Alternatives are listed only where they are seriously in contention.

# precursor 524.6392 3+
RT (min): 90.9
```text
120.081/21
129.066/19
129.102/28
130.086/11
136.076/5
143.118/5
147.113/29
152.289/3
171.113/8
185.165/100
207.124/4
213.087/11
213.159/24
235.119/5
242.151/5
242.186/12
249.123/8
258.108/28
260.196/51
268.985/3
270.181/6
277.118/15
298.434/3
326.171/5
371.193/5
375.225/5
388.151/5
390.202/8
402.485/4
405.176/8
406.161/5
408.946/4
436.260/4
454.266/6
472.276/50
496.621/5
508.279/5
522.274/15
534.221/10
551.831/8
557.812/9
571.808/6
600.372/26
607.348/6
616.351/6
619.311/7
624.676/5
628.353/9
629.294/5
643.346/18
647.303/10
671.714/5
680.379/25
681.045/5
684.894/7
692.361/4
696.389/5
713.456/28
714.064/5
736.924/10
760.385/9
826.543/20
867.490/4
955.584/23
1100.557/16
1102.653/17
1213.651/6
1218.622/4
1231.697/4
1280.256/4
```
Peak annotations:
147.113: y1 +K
260.196: y2 +I
375.225: y3 +D
472.276: y4 +P
600.372: y5 +K
713.456: y6 +L
826.543: y7 +I
955.584: y8 +E
1102.653: y9 +F
551.831: y9²⁺
1231.697: y10 +E
616.351: y10²⁺
680.379: y12²⁺ +GA
736.924: y13²⁺ +L
213.159: b2 +VL
270.181: b3 +G
129.102: y1-H2O
130.086: y1-NH3
454.266: y4-H2O
607.348: y10-H2O²⁺
185.165: a2
242.186: a3
129.066: int GA
143.118: int LG-CO
171.113: int LG
213.087: int PD
242.151: int LGA
249.123: int EF-CO
258.108: int GAE
277.118: int EF
326.171: int PDI
371.193: int LGAE
388.151: int EFE-H2O
390.202: int FEI
405.176: int GAEF
406.161: int EFE
120.081: imm. F
Candidates, best first: {"VLGAEFEILKPDIK": 0.99}
Chemical formula: C74H122N16O21; Monoisotopic mass: 1570.8970 Da; Error: -0.8 ppm; Explained intensity: 76%; Bonds covered: 13 of 13; Source protein: Gamma-tubulin complex component 6 (LOC113495581, A0A7E5VPD4); Residues: 1017-1030; Protein's organism: Trichoplusia ni; Order not shown by the fragments: none

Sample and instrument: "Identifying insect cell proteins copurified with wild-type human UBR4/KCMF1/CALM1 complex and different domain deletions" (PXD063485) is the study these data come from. Species: Trichoplusia ni. Recorded for this sample: strain: High Five cells; material: purified recombinant human UBR4/KCMF1/CALM1 complex with copurified insect proteins; extract: HisTrap affinity and size-exclusion purification. Enzyme: trypsin. The peptide ions were fragmented by HCD; the mass spectrometer was Orbitrap Exploris 480.